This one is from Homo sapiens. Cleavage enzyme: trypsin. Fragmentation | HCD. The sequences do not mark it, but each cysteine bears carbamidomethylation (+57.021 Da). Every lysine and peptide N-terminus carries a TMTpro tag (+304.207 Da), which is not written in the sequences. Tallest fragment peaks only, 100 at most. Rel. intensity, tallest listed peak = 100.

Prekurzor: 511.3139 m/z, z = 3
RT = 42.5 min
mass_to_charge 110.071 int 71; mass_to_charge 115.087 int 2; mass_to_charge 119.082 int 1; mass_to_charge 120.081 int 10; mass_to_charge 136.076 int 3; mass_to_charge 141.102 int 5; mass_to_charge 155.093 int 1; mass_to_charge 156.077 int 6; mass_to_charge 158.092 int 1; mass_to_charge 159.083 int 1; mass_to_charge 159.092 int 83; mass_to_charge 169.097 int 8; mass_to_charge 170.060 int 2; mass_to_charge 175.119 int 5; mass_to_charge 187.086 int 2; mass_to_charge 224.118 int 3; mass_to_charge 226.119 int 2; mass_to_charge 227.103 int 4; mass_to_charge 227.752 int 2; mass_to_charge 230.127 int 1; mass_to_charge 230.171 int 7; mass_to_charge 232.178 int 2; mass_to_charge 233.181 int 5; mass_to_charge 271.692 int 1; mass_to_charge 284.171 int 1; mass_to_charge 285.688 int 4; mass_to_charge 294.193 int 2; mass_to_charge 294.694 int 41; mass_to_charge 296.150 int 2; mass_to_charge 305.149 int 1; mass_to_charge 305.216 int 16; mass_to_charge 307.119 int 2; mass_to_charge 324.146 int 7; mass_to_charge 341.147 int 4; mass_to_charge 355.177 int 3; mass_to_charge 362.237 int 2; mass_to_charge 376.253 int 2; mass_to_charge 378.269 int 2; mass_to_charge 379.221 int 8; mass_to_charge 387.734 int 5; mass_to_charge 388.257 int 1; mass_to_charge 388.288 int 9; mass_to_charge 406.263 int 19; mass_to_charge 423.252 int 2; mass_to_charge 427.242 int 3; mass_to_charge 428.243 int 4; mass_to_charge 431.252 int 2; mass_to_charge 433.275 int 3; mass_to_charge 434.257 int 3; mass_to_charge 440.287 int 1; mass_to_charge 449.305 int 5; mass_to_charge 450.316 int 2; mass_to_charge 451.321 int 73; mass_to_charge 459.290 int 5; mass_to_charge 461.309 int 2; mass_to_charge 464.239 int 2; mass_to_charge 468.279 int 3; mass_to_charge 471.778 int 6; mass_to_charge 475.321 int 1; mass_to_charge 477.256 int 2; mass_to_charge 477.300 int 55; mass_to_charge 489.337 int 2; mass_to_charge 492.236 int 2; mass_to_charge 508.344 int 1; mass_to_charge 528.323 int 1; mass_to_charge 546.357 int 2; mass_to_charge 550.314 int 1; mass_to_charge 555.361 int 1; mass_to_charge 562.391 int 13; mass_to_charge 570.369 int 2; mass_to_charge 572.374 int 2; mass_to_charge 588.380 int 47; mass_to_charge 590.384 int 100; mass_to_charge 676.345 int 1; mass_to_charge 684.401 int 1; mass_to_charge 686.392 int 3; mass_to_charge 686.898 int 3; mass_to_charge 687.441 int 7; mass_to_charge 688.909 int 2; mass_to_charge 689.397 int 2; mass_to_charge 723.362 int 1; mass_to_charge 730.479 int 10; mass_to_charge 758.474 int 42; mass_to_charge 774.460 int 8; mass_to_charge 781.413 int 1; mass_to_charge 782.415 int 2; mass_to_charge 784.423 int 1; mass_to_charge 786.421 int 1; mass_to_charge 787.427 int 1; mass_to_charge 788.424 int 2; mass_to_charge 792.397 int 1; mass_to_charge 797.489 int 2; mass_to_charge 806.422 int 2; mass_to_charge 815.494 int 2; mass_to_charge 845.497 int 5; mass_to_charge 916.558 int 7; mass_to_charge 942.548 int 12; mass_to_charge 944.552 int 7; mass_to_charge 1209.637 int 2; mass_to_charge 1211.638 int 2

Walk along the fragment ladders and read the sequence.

The 3+ precursor at m/z 511.3139 corresponds to a neutral mass of 1530.920 Da.

We read the y series from the C-terminus, starting from water plus a proton (19.018):
y1 451.321: +432.303 = K(+304.21)
y2 588.380: +137.059 = H
y3 774.460: +186.080 = W
y4 845.497: +71.037 = A
y5 942.548: +97.051 = P
Spacing between the final y ion and MH+: 589.38 = an unresolved gap

The b ions, taken from the N-terminus, build up from a proton (1.007):
b1 406.263: +405.256 = T with the terminal +304.21
b2 477.300: +71.037 = A
b3 590.384: +113.084 = L/I
b4 687.441: +97.057 = P
b5 758.474: +71.033 = A
b6 944.552: +186.078 = W
From the final b ion to the whole peptide (MH+ minus water): 569.36 = tentatively H + K(+304.21), order unknown

The matched peptide reads TALPAWHK and has a calculated mass of 1530.917 Da. The mass differences alone cannot distinguish L from I.

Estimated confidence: high, 99%
Marked peaks: 451.32 y1, 588.38 y2, 294.69 y2++, 774.46 y3, 387.73 y3++, 845.50 y4, 423.25 y4++, 942.55 y5, 471.78 y5++, 528.32 y6++, 406.26 b1, 477.30 b2, 590.38 b3, 687.44 b4, 758.47 b5, 944.55 b6, 570.37 y2-H2O, 379.22 y3-NH3++, 459.29 b2-H2O, 572.37 b3-H2O, 378.27 a1, 449.31 a2, 562.39 a3, 730.48 a5, 916.56 a6, 141.10 PA-CO internal, 169.10 PA internal, 296.15 WH-CO internal, 324.15 WH internal, 355.18 PAW internal, 492.24 PAWH internal, 110.07 imm(H), 159.09 imm(W), 305.22 intact tag